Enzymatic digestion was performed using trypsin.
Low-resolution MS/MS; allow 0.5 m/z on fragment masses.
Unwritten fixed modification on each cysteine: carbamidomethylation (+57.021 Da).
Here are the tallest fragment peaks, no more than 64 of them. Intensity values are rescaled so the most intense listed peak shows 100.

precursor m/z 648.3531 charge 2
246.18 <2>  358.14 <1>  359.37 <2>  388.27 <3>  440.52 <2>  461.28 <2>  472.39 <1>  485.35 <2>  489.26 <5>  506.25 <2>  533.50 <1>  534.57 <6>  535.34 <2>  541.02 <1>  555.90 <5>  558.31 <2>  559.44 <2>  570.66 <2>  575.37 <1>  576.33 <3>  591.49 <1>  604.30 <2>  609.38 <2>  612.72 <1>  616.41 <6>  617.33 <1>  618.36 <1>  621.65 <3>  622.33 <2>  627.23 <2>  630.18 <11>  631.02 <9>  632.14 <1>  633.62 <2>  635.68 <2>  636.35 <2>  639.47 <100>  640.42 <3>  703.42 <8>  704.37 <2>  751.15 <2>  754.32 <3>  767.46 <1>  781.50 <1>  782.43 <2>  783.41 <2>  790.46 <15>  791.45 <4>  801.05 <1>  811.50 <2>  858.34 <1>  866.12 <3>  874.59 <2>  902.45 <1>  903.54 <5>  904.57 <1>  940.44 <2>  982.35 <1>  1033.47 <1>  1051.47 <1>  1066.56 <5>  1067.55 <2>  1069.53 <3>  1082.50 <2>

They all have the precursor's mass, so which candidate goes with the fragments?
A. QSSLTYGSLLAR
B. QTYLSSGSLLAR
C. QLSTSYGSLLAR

B, which is QTYLSSGSLLAR.

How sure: 99%
Assignments: 489.26 b4-NH3, 559.44 y5, 576.33 b5-NH3, 616.41 y6, 617.33 y6 isotope, 639.47 prec-H2O 2+, 703.42 y7, 704.37 y7 isotope, 790.46 y8, 791.45 y8 isotope, 903.54 y9, 904.57 y9 isotope, 1066.56 y10, 1067.55 y10 isotope